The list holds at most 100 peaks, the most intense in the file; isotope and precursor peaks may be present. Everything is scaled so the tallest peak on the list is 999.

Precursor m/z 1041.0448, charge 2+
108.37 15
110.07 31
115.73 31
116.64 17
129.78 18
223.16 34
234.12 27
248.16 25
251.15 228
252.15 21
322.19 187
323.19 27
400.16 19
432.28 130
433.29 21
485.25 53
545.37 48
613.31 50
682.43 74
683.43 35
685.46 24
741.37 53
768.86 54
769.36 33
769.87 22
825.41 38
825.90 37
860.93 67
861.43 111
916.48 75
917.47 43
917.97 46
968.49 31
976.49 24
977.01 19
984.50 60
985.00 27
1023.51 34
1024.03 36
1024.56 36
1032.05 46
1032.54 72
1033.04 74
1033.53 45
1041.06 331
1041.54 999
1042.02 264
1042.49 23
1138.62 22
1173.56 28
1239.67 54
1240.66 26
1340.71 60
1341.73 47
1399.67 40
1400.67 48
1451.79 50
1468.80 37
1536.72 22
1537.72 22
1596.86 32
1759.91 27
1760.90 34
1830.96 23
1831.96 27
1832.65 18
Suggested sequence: LHAYQQTTNDQVHIALTK 0.99
Molecular formula: C91H145N27O29 | Explained intensity: 48% | Backbone bonds with an ion: 13 of 17 | Observed mass: 2080.075 Da
Peak assignments: 248.16 [y2 +TK]; 432.28 [y4 +AL]; 545.37 [y5 +I]; 682.43 [y6 +H]; 1138.62 [y10]; 1239.67 [y11 +T]; 1340.71 [y12 +T]; 1468.80 [y13 +Q]; 1596.86 [y14 +Q]; 1759.91 [y15 +Y]; 1830.96 [y16 +A]; 984.50 [y17(2+) +H]; 251.15 [b2 +LH]; 322.19 [b3 +A]; 485.25 [b4 +Y]; 613.31 [b5 +Q]; 741.37 [b6 +Q]; 1399.67 [b12]; 1536.72 [b13 +H]; 768.86 [b13(2+)]; 825.41 [b14(2+) +I]; 860.93 [b15(2+) +A]; 223.16 [a2]; 1032.05 [precursor-18(2+)]; 1032.54 [precursor-17(2+)]; 110.07 [imm(H)]; 252.15 [b2 isotope]; 323.19 [b3 isotope]; 433.29 [y4 isotope]; 683.43 [y6 isotope]; 769.36 [b13(2+) isotope]; 769.87 [b13(2+) 2nd isotope]; 861.43 [b15(2+) isotope]; 985.00 [y17(2+) isotope]; 1033.04 [precursor-17(2+) isotope]; 1033.53 [precursor-17(2+) 2nd isotope]; 1400.67 [b12 isotope]; 1537.72 [b13 isotope]; 1760.90 [y15 isotope]; 1831.96 [y16 isotope]

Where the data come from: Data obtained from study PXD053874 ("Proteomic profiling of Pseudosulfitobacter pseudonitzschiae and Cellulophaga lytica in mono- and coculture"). Species listed for the study: Cellulophaga lytica and Pseudosulfitobacter pseudonitzschiae. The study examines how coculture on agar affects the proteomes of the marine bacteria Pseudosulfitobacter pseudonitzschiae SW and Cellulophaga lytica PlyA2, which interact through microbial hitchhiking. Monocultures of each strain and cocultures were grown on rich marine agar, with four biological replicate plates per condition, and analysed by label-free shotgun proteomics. The sample: material: cells from agar colonies; medium: RMAR agar (1.2% agar). Proteins were cut into peptides with trypsin. Tandem mass spectra were obtained on Orbitrap Exploris 480 by means of HCD fragmentation.